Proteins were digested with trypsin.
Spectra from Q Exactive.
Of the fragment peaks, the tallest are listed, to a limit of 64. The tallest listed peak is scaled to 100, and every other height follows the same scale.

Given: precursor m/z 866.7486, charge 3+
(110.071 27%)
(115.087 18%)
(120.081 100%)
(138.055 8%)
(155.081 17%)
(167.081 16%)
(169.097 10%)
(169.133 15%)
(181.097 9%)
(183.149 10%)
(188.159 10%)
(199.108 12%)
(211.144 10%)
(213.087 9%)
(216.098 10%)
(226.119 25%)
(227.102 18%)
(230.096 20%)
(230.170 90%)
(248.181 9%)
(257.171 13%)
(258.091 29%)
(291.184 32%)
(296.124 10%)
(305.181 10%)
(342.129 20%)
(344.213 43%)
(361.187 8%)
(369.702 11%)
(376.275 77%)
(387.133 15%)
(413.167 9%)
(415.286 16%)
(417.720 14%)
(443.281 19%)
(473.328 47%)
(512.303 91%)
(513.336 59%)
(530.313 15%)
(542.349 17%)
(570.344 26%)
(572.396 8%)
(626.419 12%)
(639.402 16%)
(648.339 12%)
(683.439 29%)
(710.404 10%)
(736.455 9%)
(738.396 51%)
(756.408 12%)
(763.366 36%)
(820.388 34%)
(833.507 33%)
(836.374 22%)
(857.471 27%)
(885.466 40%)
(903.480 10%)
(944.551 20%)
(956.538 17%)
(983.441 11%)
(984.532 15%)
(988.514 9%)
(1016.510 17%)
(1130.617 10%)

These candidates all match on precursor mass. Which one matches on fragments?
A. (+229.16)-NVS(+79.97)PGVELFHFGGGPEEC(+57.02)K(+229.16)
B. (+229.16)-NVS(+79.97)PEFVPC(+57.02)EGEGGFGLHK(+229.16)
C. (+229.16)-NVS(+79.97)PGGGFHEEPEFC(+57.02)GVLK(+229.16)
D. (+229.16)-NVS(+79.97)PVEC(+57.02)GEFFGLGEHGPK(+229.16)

It's B: (+229.16)-NVS(+79.97)PEFVPC(+57.02)EGEGGFGLHK(+229.16).

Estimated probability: 0.90
Assignments:
y1 +K(+229.16): 376.275
y2 +H: 513.336
y2^2+: 257.171
y3 +L: 626.419
y4 +G: 683.439
y7 +GGF: 944.551
y9 +GE: 1130.617
b1 +(+229.16)-N: 344.213
b2 +V: 443.281
b5 +S(+79.97)PE: 836.374
b6 +F: 983.441
b3-H3PO4: 512.303
b5-H3PO4: 738.396
b6-H3PO4: 885.466
b7-H3PO4: 984.532
a2: 415.286
int. PE-CO: 199.108
int. PE: 227.102
int. PC(+57.02)-CO: 230.096
int. PC(+57.02): 258.091
int. PC(+57.02)E: 387.133
imm. H: 110.071
imm. F: 120.081
cleaved tag: 230.170